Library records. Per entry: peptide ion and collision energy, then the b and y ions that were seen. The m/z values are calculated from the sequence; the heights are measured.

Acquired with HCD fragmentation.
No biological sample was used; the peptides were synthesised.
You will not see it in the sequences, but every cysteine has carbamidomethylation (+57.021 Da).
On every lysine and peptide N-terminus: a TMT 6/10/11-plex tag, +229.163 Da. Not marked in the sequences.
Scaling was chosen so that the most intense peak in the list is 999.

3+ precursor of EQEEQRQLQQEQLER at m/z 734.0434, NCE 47
175.119 999 "y1"
304.162 130 "y2"
359.213 380 "b1"
417.246 80 "y3"
487.271 300 "b2"
515.262 100 "b6++"
545.304 140 "y4"
579.291 90 "b7++"
616.314 290 "b3"
635.833 70 "b8++"
674.347 70 "y5"
699.862 110 "b9++"
745.357 180 "b4"
763.892 50 "b10++"
802.405 60 "y6"
828.413 40 "b11++"
873.415 70 "b5"
892.442 20 "b12++"
930.464 60 "y7"
1013.506 40 "b14++"
1029.516 20 "b6"
1043.548 60 "y8"
1171.607 50 "y9"

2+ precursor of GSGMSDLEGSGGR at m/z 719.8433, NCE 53
175.119 999 "y1"
232.140 166 "y2"
287.192 518 "b1"
289.162 222 "y3"
374.224 407 "b2"
376.194 130 "y4"
431.245 906 "b3"
433.215 574 "y5"
562.286 351 "b4"
649.318 148 "b5"
675.342 259 "y7"
764.345 943 "b6"
790.369 19 "y8"
877.401 37 "y9"

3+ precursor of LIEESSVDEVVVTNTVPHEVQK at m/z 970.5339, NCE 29
343.254 20 "b1"
376.276 70 "y1"
435.256 20 "y5++"
456.338 20 "b2"
483.782 569 "y6++"
504.334 80 "y2"
533.316 60 "y7++"
585.381 20 "b3"
603.403 80 "y3"
640.862 40 "y9++"
691.385 80 "y10++"
714.424 60 "b4"
732.445 90 "y4"
740.920 50 "y11++"
790.454 40 "y12++"
801.456 20 "b5"
869.504 70 "y5"
888.488 20 "b6"
966.557 999 "y6"
987.556 70 "b7"
1065.625 80 "y7"
1089.578 10 "b18++"
1098.589 10 "y18++"
1102.583 60 "b8"
1154.099 50 "b19++"
1166.673 40 "y8"
1203.634 20 "b20++"
1231.625 130 "b9"
1280.716 60 "y9"
1330.694 110 "b10"
1381.764 110 "y10"
1429.762 120 "b11"
1480.832 50 "y11"
1528.831 90 "b12"

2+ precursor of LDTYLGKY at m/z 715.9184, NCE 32
343.254 440 "b1"
458.281 999 "b2"
539.339 150 "y2"
559.329 270 "b3"
596.361 649 "y3"
625.381 460 "b7++"
709.445 490 "y4"
722.392 549 "b4"
835.476 470 "b5"
872.508 320 "y5"
892.498 130 "b6"
973.556 889 "y6"
1088.583 559 "y7"

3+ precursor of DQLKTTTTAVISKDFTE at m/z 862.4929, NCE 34
148.060 60 "y1"
249.108 80 "y2"
345.197 649 "b1"
472.302 360 "b4++"
473.256 270 "b2"
522.826 280 "b5++"
573.350 430 "b6++"
586.340 200 "b3"
623.874 360 "b7++"
674.398 679 "b8++"
709.916 999 "b9++"
759.451 659 "b10++"
815.993 210 "b11++"
859.509 120 "b12++"
868.461 140 "y5"
943.598 60 "b4"
955.493 490 "y6"
1000.569 50 "y14++"
1044.645 40 "b5"
1057.111 50 "y15++"
1068.578 330 "y7"
1121.141 90 "y16++"
1145.693 30 "b6"
1167.646 160 "y8"
1238.683 120 "y9"
1339.731 100 "y10"
1347.788 40 "b8"
1418.826 50 "b9"
1440.778 60 "y11"
1517.894 50 "b10"
1541.826 40 "y12"
1630.978 20 "b11"
1642.874 40 "y13"

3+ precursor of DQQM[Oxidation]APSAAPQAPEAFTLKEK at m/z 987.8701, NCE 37
345.197 430 "b1"
376.276 490 "y1"
431.792 80 "y3++"
473.256 350 "b2"
488.334 100 "y4++"
505.318 330 "y2"
538.858 150 "y5++"
601.314 699 "b3"
612.392 150 "y6++"
647.910 300 "y7++"
712.432 40 "y8++"
748.350 440 "b4"
760.958 999 "y9++"
796.477 370 "y10++"
819.387 869 "b5"
860.506 40 "y11++"
862.576 350 "y3"
909.032 529 "y12++"
916.440 20 "b6"
944.551 70 "y13++"
975.660 200 "y4"
980.069 20 "y14++"
1003.472 90 "b7"
1072.112 70 "y16++"
1074.509 270 "b8"
1076.708 270 "y5"
1107.630 10 "y17++"
1145.546 460 "b9"
1223.776 190 "y6"
1294.813 140 "y7"
1423.856 60 "y8"
1520.909 569 "y9"
1591.946 110 "y10"
1720.005 20 "y11"
1817.057 90 "y12"
1888.094 10 "y13"

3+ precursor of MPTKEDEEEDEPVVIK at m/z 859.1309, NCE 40
344.252 10 "y4++"
361.211 609 "b1"
376.276 999 "y1"
458.263 50 "b2"
458.788 40 "b4++"
489.360 649 "y2"
523.309 50 "b5++"
559.311 50 "b3"
580.823 480 "b6++"
588.428 450 "y3"
645.344 110 "b7++"
687.497 110 "y4"
709.866 150 "b8++"
774.387 110 "b9++"
784.549 350 "y5"
831.900 569 "b10++"
896.422 210 "b11++"
913.592 80 "y6"
944.948 110 "b12++"
994.482 30 "b13++"
1028.619 40 "y7"
1045.612 20 "b5"
1108.091 40 "y15++"
1157.661 20 "y8"
1160.639 50 "b6"
1662.793 30 "b10"